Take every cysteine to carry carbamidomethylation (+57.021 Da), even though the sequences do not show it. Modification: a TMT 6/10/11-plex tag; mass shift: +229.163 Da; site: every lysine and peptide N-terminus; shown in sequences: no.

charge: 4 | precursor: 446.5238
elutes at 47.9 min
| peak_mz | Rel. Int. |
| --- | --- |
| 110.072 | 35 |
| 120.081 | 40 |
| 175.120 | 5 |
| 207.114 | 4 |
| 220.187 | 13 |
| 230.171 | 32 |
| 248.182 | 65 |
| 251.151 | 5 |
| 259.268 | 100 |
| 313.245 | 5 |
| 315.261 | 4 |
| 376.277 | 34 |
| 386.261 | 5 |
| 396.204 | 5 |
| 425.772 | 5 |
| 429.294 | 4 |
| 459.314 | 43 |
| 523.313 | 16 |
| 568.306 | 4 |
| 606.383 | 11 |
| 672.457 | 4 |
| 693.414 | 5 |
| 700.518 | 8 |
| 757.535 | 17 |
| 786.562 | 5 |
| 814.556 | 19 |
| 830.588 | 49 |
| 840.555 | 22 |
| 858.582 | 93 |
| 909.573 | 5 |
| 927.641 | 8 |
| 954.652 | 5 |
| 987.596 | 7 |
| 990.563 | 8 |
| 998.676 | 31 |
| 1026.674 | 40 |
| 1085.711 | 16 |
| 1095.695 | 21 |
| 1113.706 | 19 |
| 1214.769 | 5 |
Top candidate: LKGTPASFM[Oxidation]K
Probability correct: 0.99
Other candidates: n/a
PTMs: oxidation on M9
Matched intensity: 58%
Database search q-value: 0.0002
Species: Bacillus subtilis
Observed mass: 1782.066 Da
Order taken from the database: L1-K2, P5-A6
Labelled peaks:
  120.081 imm. F
  230.171 intact tag
  315.261 a1
  376.277 y1
  459.314 y2-CH4SO
  523.313 y2
  606.383 y3-CH4SO
  693.414 y4-CH4SO
  700.518 b2
  757.535 b3
  830.588 a4
  858.582 b4
  998.676 a6
  1026.674 b6
  1085.711 a7
  1095.695 b7-H2O
  1113.706 b7

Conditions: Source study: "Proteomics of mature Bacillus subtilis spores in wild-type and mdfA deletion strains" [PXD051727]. The analysed material came from Bacillus subtilis PY79. Experimental condition: strain: PY79; material: mature spores; extract: high pH reversed-phase peptide fraction; fraction: 8. Peptides were produced with trypsin as the protease. For these measurements the instrument was Orbitrap Fusion.